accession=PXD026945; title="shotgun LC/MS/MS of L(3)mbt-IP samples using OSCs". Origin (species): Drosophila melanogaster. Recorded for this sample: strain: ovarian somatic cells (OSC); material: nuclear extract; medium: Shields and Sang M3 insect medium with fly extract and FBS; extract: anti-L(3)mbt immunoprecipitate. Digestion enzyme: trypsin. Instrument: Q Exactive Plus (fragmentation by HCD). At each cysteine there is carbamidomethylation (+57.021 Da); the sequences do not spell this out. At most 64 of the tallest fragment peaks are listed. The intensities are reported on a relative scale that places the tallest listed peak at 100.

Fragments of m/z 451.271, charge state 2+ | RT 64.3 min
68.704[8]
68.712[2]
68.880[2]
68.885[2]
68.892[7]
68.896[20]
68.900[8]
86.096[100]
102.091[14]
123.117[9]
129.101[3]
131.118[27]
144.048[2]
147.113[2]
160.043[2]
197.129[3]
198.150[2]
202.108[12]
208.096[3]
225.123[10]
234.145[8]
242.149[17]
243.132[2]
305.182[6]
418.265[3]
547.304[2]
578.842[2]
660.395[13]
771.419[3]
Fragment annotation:
147.113,y1
234.145,y2
305.182,y3
418.265,y4
547.304,y5
660.395,y6
242.149,b2
129.101,y1-H2O
771.419,y7-NH3
225.123,b2-NH3
243.132,internal LE
86.096,immonium L/I
Putative peptide: LQLELASK, probability 0.99
Chemical formula: C40H72N10O13 | Matched intensity: 57% | Bond coverage: 6 of 7 | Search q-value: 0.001 | Precursor neutral mass: 900.527 Da | Order taken from the database: L1-Q2